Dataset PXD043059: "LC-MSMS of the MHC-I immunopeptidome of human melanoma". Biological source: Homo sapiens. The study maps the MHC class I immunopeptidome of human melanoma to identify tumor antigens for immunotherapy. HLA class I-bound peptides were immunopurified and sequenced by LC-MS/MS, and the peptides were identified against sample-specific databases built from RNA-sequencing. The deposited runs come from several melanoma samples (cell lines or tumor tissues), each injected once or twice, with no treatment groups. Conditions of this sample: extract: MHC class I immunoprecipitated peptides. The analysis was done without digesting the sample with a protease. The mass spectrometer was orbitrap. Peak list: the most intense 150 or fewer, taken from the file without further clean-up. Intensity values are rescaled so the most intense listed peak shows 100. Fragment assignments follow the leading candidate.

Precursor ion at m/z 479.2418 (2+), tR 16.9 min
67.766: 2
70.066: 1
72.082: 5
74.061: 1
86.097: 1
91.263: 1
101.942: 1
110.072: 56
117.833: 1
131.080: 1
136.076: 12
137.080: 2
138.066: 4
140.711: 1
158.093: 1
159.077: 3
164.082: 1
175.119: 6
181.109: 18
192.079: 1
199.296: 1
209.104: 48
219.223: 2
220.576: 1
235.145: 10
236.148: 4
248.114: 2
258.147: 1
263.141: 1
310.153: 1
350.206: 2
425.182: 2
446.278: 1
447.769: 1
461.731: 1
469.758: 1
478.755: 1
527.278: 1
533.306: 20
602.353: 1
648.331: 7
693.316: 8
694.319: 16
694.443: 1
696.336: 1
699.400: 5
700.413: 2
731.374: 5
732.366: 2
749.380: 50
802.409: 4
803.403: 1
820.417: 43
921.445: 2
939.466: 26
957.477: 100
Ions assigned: 175.119 = y1; 446.278 = y4; 533.306 = y5; 648.331 = y6; 749.380 = y7; 820.417 = y8; 209.104 = b2; 310.153 = b3; 425.182 = b4; 696.336 = b7; 158.093 = y1-NH3; 731.374 = y7-H2O; 802.409 = y8-H2O; 181.109 = a2; 957.477 = precursor; 131.080 = int(SA-CO); 159.077 = int(SA); 74.061 = imm(T); 86.097 = imm(L/I); 110.072 = imm(H)
Ranking:
* HATDSALSR (prob. 99%)
Protein match: Histone deacetylase complex subunit SAP130 (SAP130, Q9H0E3) | Location: 309-317 | Species: Homo sapiens | Measured neutral mass: 956.469 Da | Residues the ladder does not order: A6-L7